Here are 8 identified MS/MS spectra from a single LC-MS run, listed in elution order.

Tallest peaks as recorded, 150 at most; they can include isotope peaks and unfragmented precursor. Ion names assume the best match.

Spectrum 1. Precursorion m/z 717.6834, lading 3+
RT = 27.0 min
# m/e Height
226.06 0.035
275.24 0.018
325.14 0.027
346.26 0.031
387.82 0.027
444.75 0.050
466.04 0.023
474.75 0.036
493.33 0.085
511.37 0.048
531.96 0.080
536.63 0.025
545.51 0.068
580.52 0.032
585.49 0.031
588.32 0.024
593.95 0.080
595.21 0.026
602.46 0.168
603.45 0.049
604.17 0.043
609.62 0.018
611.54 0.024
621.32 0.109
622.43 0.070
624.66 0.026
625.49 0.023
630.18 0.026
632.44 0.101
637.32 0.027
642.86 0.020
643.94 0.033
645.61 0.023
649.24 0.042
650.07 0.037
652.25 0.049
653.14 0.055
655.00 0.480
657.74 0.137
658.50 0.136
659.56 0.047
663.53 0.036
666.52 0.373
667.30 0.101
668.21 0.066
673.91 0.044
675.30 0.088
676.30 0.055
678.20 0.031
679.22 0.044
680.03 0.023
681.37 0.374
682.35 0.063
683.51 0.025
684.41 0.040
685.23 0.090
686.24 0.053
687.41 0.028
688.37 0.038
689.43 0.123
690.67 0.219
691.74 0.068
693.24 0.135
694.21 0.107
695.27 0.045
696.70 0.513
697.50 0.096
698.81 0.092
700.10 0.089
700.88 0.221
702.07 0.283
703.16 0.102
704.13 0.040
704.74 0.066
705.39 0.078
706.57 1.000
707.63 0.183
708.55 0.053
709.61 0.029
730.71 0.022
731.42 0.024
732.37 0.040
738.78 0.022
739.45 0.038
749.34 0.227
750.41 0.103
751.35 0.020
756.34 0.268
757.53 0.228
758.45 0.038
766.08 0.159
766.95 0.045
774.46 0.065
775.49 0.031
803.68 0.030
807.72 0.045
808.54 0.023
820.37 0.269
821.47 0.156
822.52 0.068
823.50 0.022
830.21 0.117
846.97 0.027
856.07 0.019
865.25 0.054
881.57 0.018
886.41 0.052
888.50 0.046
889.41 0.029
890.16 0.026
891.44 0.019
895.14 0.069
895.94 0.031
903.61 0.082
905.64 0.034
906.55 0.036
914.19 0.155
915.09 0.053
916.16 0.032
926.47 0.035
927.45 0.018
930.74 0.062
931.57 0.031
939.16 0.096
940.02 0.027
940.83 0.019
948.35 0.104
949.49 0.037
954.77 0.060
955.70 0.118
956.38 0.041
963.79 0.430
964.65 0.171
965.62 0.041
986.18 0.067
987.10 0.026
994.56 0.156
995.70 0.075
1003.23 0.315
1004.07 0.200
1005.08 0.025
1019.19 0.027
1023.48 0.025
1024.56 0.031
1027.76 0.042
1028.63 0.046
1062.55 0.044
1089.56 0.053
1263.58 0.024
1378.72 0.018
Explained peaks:
- 226.06: b_2
- 275.24: y_2
- 325.14: b_3
- 346.26: y_3
- 493.33: y_4
- 602.46: b_11++
- 621.32: y_5
- 632.44: y_11++
- 666.52: b_12++
- 675.30: b_6
- 689.43: y_12++
- 702.07: b_13++
- 749.34: y_6
- 750.41: y_6 isotope
- 756.34: b_7-H2O
- 766.08: b_14++
- 774.46: b_7
- 775.49: b_7 isotope
- 820.37: y_7
- 821.47: y_7 isotope
- 830.21: b_15++
- 888.50: b_8
- 889.41: b_8 isotope
- 903.61: b_16++
- 914.19: y_16++
- 939.16: b_17++
- 948.35: y_8
- 949.49: y_8 isotope
- 963.79: y_17++
- 1003.23: b_18++
- 1062.55: y_9
- 1089.56: b_10
- 1263.58: y_11
Candidates:
#1 PQVVNHVNSNNQAQQM(+15.99)AQK 99%
Formula: C87H143N31O31S; Measured neutral mass: 2150.028 Da; Residues the ladder does not order: P1-Q2, V4-H6, S9-N10

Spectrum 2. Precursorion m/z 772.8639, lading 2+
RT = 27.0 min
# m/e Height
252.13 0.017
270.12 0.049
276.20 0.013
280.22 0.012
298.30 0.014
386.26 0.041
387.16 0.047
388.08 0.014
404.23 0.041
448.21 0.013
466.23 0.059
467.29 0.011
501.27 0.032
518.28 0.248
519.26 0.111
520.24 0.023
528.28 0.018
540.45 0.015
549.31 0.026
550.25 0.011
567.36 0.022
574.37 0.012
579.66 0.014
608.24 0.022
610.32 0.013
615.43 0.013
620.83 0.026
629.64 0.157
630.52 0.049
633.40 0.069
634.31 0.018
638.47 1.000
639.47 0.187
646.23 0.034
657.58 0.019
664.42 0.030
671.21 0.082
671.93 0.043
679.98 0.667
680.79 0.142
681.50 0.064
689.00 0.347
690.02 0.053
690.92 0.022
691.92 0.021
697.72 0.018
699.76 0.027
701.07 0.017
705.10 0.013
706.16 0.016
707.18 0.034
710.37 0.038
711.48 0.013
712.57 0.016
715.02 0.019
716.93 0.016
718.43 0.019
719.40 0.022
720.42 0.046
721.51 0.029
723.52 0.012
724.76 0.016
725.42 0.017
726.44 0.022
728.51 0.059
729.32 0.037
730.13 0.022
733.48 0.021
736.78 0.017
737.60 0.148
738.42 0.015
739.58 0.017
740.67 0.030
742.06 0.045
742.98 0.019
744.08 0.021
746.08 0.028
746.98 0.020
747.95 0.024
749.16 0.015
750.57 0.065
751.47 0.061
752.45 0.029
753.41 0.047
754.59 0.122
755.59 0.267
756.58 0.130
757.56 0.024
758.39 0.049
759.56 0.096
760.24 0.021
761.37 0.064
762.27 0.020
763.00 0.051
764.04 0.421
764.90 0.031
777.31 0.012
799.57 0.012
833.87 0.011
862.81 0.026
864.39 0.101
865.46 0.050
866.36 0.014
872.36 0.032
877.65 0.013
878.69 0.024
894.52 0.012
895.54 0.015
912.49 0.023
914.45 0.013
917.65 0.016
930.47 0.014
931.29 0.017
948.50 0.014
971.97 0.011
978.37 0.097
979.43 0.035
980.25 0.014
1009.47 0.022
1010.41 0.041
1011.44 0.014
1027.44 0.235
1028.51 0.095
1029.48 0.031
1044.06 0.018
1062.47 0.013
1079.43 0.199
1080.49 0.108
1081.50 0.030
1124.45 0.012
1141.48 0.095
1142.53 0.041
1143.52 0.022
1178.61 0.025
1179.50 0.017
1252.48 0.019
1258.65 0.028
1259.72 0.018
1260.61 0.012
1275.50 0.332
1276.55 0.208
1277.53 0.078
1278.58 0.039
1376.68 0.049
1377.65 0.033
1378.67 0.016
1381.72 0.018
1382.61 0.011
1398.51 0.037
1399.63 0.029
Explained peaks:
- 270.12: b_3
- 386.26: y_3-H2O
- 387.16: y_3-NH3
- 388.08: y_3-NH3 isotope
- 404.23: y_3
- 466.23: b_5
- 467.29: b_5 isotope
- 501.27: y_4-NH3
- 518.28: y_4
- 519.26: y_4 isotope
- 549.31: b_6-H2O
- 550.25: b_6-H2O isotope
- 567.36: b_6
- 633.40: y_5
- 634.31: y_5 isotope
- 638.47: y_12++
- 679.98: y_13-H2O++
- 689.00: y_13++
- 720.42: y_6
- 721.51: y_6 isotope
- 737.60: y_14++
- 760.24: y_7-NH3
- 764.04: p-H2O++
- 864.39: y_8
- 865.46: y_8 isotope
- 912.49: b_10
- 978.37: y_9
- 979.43: y_9 isotope
- 1009.47: b_11-H2O
- 1010.41: b_11-NH3
- 1011.44: b_11-NH3 isotope
- 1027.44: b_11
- 1028.51: b_11 isotope
- 1079.43: y_10
- 1080.49: y_10 isotope
- 1141.48: b_12
- 1142.53: b_12 isotope
- 1275.50: y_12
- 1276.55: y_12 isotope
- 1376.68: y_13
- 1377.65: y_13 isotope
- 1398.51: b_14
- 1399.63: b_14 isotope
Candidates:
#1 APTPVTNSGSN(+0.98)NQEK 95%
Formula: C62H101N19O27; Measured neutral mass: 1543.713 Da; Residues the ladder does not order: P4-V5, S8-G9, Q13-E14

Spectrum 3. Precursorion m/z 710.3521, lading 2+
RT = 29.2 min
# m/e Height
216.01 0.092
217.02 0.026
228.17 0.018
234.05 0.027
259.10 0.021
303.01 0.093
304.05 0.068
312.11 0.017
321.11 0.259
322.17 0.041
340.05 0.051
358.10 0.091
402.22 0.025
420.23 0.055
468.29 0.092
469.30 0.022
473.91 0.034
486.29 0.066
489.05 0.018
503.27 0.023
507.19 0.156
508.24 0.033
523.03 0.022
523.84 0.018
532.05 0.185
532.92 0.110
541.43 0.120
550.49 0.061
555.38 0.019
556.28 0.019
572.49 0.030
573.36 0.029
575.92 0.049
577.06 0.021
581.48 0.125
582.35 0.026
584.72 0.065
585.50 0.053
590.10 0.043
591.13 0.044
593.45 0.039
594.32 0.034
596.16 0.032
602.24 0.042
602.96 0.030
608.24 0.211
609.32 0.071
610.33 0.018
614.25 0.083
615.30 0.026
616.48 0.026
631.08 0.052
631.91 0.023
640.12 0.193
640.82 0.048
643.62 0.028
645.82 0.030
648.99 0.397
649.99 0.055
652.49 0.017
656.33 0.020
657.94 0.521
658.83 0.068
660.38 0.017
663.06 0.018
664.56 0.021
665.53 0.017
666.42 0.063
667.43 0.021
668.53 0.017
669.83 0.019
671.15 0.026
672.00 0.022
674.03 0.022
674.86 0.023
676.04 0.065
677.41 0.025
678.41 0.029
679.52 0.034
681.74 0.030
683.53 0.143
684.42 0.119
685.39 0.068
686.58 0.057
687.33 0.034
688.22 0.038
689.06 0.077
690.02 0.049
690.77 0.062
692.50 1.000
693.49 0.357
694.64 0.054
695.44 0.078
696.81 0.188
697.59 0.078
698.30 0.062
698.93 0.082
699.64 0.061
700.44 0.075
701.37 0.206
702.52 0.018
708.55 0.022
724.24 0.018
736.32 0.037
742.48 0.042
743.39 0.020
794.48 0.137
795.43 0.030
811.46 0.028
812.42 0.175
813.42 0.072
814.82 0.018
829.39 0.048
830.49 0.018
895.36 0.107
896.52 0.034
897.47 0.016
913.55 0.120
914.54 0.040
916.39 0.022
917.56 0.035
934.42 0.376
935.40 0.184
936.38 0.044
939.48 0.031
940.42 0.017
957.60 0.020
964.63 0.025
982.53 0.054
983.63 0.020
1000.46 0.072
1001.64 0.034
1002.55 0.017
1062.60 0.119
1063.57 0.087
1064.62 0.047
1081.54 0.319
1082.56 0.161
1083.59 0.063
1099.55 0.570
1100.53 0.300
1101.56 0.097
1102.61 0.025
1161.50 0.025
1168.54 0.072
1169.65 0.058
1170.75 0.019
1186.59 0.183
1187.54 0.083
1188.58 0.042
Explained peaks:
- 216.01: y_2-H2O
- 234.05: y_2
- 259.10: b_2
- 321.11: y_3
- 340.05: b_3-H2O
- 358.10: b_3
- 402.22: y_4-H2O
- 420.23: y_4
- 468.29: b_4-H2O
- 486.29: b_4
- 507.19: y_5
- 508.24: y_5 isotope
- 532.05: y_10++
- 581.48: y_11++
- 608.24: y_6
- 609.32: y_6 isotope
- 657.94: b_12++
- 666.42: b_6-H2O
- 667.43: b_6-H2O isotope
- 701.37: p-H2O++
- 736.32: y_7
- 794.48: b_7-H2O
- 812.42: b_7
- 813.42: b_7 isotope
- 895.36: b_8-H2O
- 913.55: b_8
- 914.54: b_8 isotope
- 916.39: y_9-H2O
- 934.42: y_9
- 935.40: y_9 isotope
- 982.53: b_9-H2O
- 983.63: b_9-H2O isotope
- 1000.46: b_9
- 1001.64: b_9 isotope
- 1062.60: y_10
- 1063.57: y_10 isotope
- 1081.54: b_10-H2O
- 1099.55: b_10
- 1100.53: b_10 isotope
- 1168.54: b_11-H2O
- 1186.59: b_11
- 1187.54: b_11 isotope
Candidates:
#1 EEVKPTQTSVSQS 99%
Formula: C58H98N16O25; Measured neutral mass: 1418.690 Da; Residues the ladder does not order: P5-T6

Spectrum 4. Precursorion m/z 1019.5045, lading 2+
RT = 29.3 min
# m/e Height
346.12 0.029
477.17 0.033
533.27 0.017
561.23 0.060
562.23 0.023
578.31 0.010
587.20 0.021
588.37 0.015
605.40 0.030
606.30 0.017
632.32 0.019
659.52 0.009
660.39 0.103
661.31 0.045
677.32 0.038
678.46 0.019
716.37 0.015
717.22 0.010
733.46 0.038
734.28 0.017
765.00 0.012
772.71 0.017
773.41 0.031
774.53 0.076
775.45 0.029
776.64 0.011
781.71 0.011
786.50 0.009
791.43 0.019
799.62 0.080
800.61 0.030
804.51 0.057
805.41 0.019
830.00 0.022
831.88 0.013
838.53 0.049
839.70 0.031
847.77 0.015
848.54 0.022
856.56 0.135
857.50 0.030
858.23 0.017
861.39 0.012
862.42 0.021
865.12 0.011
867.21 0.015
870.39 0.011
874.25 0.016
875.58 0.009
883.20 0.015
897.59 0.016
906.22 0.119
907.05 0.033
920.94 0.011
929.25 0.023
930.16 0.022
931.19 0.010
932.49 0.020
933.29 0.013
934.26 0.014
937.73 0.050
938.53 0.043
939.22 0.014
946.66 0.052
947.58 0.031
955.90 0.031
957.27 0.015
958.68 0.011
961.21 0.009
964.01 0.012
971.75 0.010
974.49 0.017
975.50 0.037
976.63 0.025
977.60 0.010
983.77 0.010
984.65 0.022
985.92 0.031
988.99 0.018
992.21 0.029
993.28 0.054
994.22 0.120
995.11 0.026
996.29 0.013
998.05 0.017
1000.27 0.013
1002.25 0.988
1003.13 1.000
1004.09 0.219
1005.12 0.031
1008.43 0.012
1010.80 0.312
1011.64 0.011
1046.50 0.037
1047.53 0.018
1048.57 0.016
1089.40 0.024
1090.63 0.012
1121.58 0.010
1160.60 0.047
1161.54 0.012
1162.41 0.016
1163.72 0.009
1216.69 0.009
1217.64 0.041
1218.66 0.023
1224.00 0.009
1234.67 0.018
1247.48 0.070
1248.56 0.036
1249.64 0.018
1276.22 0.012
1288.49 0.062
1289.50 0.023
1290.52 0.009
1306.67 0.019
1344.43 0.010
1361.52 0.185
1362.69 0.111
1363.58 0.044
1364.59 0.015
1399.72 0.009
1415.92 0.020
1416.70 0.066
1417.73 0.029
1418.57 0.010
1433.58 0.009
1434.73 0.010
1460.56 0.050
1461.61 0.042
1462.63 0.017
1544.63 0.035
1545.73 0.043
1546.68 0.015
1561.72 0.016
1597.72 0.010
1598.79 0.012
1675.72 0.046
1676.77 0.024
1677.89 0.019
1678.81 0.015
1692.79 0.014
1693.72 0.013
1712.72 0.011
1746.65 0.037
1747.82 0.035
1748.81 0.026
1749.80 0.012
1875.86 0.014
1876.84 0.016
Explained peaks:
- 346.12: y_3
- 477.17: y_4
- 561.23: b_5-NH3
- 562.23: b_5-NH3 isotope
- 587.20: y_5-H2O
- 660.39: b_6-NH3
- 661.31: b_6-NH3 isotope
- 677.32: b_6
- 678.46: b_6 isotope
- 773.41: b_7-H2O
- 799.62: y_14++
- 856.56: y_15++
- 906.22: y_16++
- 932.49: y_8
- 975.50: b_9-NH3
- 976.63: b_9-NH3 isotope
- 1010.80: p-H2O++
- 1046.50: y_9
- 1047.53: y_9 isotope
- 1089.40: b_10-NH3
- 1160.60: y_10
- 1161.54: y_10 isotope
- 1247.48: y_11
- 1248.56: y_11 isotope
- 1288.49: b_12-NH3
- 1289.50: b_12-NH3 isotope
- 1361.52: y_12
- 1362.69: y_12 isotope
- 1416.70: b_13-NH3
- 1417.73: b_13-NH3 isotope
- 1460.56: y_13
- 1461.61: y_13 isotope
- 1544.63: b_14-NH3
- 1675.72: b_15-NH3
- 1676.77: b_15-NH3 isotope
- 1746.65: b_16-NH3
- 1747.82: b_16-NH3 isotope
Candidates:
#1 QVVNHVNSNNQAQQMAQK 99%
Formula: C82H136N30O29S; Measured neutral mass: 2036.994 Da; Residues the ladder does not order: Q1-V2, Q11-Q14, A16-K18

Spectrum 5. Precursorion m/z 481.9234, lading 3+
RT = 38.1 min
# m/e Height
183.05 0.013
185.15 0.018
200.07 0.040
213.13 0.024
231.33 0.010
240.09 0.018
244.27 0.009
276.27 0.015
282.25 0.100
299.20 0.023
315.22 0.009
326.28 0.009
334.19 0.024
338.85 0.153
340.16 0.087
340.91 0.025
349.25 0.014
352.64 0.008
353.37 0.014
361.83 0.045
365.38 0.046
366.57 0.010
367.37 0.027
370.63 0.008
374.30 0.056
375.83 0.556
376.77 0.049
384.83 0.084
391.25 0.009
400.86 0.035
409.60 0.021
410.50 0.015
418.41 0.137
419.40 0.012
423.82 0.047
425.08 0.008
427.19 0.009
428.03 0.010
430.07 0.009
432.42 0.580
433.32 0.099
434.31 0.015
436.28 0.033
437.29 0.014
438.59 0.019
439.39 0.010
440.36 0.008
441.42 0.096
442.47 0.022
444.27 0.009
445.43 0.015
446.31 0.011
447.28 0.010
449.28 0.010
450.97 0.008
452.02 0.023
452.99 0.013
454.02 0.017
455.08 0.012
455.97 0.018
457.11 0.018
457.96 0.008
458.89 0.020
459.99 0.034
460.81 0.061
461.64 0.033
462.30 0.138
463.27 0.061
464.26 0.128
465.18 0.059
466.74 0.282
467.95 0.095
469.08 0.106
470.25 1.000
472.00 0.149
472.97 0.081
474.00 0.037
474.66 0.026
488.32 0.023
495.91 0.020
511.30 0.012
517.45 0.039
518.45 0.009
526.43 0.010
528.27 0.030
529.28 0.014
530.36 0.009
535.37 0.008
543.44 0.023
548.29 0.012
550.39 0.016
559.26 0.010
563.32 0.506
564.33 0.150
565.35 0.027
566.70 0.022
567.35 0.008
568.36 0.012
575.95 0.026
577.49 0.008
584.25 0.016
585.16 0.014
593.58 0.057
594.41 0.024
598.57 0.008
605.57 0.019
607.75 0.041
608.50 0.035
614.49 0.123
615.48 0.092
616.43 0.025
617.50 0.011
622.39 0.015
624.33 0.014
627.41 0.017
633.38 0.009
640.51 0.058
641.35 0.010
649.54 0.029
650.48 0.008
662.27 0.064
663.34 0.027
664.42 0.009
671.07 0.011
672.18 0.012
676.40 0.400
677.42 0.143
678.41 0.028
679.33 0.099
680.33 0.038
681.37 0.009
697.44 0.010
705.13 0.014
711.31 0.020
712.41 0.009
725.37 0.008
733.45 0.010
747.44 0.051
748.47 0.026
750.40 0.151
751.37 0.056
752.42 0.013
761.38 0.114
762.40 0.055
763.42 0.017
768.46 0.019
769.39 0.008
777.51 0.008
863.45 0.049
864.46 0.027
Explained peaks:
- 282.25: y_5++
- 338.85: y_6++
- 340.16: b_6-H2O++
- 374.30: y_7++
- 375.83: b_7-H2O++
- 384.83: b_7++
- 432.42: b_8-H2O++
- 436.28: b_4-H2O
- 441.42: b_8++
- 462.30: y_4
- 563.32: y_5
- 564.33: y_5 isotope
- 676.40: y_6
- 677.42: y_6 isotope
- 679.33: b_6-H2O
- 680.33: b_6-H2O isotope
- 747.44: y_7
- 748.47: y_7 isotope
- 750.40: b_7-H2O
- 751.37: b_7-H2O isotope
Candidates:
#1 EKPVNEAITSVEK 90%
Formula: C62H106N16O23; Measured neutral mass: 1442.748 Da; Residues the ladder does not order: E1-E6, S10-K13

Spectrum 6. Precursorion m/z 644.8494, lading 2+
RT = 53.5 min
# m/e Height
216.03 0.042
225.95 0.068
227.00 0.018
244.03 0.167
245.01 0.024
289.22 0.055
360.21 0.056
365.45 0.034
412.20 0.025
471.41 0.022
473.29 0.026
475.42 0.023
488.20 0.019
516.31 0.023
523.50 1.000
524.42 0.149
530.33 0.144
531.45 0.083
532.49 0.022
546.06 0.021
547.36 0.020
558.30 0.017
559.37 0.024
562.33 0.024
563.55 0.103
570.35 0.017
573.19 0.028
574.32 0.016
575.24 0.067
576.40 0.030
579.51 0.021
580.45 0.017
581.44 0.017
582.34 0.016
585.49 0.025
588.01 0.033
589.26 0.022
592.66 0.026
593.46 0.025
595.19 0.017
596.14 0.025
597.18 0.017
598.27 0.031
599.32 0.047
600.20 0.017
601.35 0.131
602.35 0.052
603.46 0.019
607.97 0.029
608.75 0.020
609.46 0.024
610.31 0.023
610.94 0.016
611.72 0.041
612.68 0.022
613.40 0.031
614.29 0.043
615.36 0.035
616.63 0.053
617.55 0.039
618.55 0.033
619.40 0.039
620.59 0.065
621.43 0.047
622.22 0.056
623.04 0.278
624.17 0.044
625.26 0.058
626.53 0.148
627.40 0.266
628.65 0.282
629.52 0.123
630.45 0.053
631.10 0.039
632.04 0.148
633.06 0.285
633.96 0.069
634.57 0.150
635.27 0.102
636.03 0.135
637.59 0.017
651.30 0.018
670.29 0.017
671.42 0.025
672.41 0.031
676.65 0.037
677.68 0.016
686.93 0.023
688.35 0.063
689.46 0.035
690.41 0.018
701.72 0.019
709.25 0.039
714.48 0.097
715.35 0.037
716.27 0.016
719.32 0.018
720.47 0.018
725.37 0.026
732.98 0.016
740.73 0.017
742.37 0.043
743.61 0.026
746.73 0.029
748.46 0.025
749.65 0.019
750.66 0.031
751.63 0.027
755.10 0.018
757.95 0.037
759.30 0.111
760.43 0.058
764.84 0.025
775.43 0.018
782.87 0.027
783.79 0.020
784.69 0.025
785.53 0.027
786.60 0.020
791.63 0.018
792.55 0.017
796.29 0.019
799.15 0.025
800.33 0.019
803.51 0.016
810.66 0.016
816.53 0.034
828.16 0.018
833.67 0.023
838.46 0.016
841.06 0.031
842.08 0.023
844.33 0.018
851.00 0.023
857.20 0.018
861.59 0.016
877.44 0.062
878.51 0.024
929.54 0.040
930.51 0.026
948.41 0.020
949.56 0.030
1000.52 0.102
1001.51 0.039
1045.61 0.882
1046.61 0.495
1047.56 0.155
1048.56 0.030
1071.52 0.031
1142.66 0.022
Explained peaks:
- 216.03: a_2
- 244.03: b_2
- 289.22: y_3
- 360.21: y_4
- 412.20: b_4
- 473.29: y_5
- 523.50: y_11++
- 530.33: y_6
- 575.24: b_5
- 576.40: b_5 isotope
- 601.35: y_7
- 602.35: y_7 isotope
- 636.03: p-H2O++
- 688.35: b_6
- 689.46: b_6 isotope
- 714.48: y_8
- 715.35: y_8 isotope
- 742.37: b_7-NH3
- 759.30: b_7
- 760.43: b_7 isotope
- 877.44: y_9
- 878.51: y_9 isotope
- 929.54: b_9
- 1000.52: b_10
- 1001.51: b_10 isotope
- 1045.61: y_11
- 1046.61: y_11 isotope
- 1071.52: b_11
- 1142.66: b_12
Candidates:
#1 NEPAYLAGIAAAK 99%
Formula: C58H93N15O18; Protein: Membrane protein (tmpC_2, A0A0H1U3E5); Species: Streptococcus agalactiae; Measured neutral mass: 1287.684 Da; Residues the ladder does not order: N1-E2, P3-A4

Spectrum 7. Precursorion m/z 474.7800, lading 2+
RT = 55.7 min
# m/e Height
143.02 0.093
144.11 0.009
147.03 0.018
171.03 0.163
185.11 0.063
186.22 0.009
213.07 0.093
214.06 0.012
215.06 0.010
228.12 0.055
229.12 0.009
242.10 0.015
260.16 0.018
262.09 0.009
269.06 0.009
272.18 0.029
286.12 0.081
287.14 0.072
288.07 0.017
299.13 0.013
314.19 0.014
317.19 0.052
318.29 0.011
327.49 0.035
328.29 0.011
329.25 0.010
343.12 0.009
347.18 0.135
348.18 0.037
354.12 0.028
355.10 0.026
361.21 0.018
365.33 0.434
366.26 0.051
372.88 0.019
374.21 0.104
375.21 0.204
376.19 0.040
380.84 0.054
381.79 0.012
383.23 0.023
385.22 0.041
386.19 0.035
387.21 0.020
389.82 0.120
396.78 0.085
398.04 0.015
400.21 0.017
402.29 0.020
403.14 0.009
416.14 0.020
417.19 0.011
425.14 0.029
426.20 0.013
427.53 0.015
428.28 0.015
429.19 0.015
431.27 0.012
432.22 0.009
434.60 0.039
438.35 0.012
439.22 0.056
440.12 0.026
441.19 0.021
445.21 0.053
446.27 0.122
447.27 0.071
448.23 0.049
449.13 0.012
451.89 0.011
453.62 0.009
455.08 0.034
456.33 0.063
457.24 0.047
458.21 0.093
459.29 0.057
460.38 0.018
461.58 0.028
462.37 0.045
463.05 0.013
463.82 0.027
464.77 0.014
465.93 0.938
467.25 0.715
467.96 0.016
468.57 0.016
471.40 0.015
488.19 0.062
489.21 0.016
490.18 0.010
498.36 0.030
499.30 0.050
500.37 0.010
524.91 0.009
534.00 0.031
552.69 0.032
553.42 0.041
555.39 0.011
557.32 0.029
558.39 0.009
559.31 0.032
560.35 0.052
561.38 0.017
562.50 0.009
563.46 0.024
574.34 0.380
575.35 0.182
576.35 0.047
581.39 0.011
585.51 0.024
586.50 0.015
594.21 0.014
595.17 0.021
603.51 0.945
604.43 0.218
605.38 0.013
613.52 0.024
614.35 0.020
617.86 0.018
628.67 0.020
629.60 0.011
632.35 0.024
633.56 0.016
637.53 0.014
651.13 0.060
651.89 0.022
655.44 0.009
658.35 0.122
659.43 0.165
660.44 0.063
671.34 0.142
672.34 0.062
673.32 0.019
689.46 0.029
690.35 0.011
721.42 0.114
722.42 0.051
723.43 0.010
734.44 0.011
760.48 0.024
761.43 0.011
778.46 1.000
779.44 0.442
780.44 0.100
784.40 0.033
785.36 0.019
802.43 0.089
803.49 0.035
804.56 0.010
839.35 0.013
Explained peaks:
- 143.02: a_2
- 171.03: b_2
- 228.12: b_3
- 317.19: y_3
- 347.18: a_4
- 374.21: y_4
- 375.21: b_4
- 376.19: b_4 isotope
- 389.82: y_8++
- 446.27: y_9++
- 458.21: b_5-H2O
- 465.93: p-H2O++
- 574.34: y_6
- 575.35: b_6
- 576.35: b_6 isotope
- 632.35: b_7
- 671.34: b_8-H2O
- 672.34: b_8-H2O isotope
- 689.46: b_8
- 690.35: b_8 isotope
- 721.42: y_7
- 722.42: y_7 isotope
- 760.48: y_8-H2O
- 778.46: y_8
- 779.44: y_8 isotope
- 784.40: b_9-H2O
- 785.36: b_9-H2O isotope
- 802.43: b_9
- 803.49: b_9 isotope
Candidates:
#1 GLGFTVGGLK 99%
Formula: C44H73N11O12; Measured neutral mass: 947.545 Da; Residues the ladder does not order: T5-V6

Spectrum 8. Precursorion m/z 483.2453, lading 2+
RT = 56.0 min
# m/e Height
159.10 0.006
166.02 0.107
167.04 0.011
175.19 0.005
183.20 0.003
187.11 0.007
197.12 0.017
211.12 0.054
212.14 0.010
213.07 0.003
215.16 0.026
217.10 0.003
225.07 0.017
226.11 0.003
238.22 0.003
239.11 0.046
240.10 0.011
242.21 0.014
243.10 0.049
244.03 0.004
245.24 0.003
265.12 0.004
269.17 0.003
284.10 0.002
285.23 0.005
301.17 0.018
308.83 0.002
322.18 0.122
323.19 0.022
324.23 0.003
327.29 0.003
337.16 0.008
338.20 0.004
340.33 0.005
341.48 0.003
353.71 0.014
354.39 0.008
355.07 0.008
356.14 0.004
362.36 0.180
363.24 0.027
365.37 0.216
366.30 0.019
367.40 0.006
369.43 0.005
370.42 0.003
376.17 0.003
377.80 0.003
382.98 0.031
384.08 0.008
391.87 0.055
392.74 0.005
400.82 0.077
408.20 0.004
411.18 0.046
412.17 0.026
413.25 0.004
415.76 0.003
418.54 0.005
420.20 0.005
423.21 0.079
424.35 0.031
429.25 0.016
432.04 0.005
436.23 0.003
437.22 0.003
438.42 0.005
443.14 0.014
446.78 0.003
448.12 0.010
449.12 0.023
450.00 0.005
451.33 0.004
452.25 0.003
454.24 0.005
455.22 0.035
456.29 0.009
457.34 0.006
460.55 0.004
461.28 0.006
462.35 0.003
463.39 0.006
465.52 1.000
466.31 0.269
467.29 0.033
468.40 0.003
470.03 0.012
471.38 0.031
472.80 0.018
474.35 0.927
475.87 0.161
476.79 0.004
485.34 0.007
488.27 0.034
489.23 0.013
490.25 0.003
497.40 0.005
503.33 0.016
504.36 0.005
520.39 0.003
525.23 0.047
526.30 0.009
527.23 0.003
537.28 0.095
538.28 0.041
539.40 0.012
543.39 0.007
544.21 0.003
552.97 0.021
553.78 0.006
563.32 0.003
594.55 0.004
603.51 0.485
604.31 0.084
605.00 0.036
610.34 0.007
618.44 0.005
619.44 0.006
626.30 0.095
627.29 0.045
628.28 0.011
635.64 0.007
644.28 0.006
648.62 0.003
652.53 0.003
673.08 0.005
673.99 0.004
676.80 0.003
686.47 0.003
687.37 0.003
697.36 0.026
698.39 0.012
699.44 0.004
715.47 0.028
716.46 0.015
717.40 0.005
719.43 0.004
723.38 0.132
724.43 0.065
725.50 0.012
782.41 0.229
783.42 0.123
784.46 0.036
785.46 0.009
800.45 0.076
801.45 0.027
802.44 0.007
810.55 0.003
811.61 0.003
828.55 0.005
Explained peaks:
- 166.02: y_1
- 215.16: a_2
- 243.10: b_2
- 322.18: y_2
- 362.36: y_5++
- 411.18: b_3-H2O
- 423.21: y_3
- 424.35: y_3 isotope
- 474.35: p-H2O++
- 525.23: b_4-H2O
- 526.30: b_4-H2O isotope
- 537.28: y_4
- 538.28: y_4 isotope
- 626.30: b_5-H2O
- 723.38: y_5
- 724.43: y_5 isotope
- 782.41: b_6-H2O
- 800.45: b_6
- 801.45: b_6 isotope
Candidates:
#1 EIWNTRF 99%
Formula: C45H64N12O12; Measured neutral mass: 964.476 Da; Residues the ladder does not order: E1-I2

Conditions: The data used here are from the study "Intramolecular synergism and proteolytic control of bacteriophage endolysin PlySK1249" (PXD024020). The study's record names Streptococcus agalactiae FSL S3-026 and Streptococcus dysgalactiae subsp. equisimilis SK1249. The study examines how the multidomain architecture of the Streptococcus dysgalactiae phage endolysin PlySK1249 (amidase, LysM binding and CHAP endopeptidase domains) contributes to lysis and how host cell wall proteases cleave it. LC-MS/MS was used for three purposes: peptidoglycan digests from the full enzyme and truncated constructs, gel bands of proteolysed endolysin, and size-exclusion fractions of a cell wall protein extract, to identify the proteases. Protease for the digest: trypsin. Fragment m/z values are accurate only to about 0.5.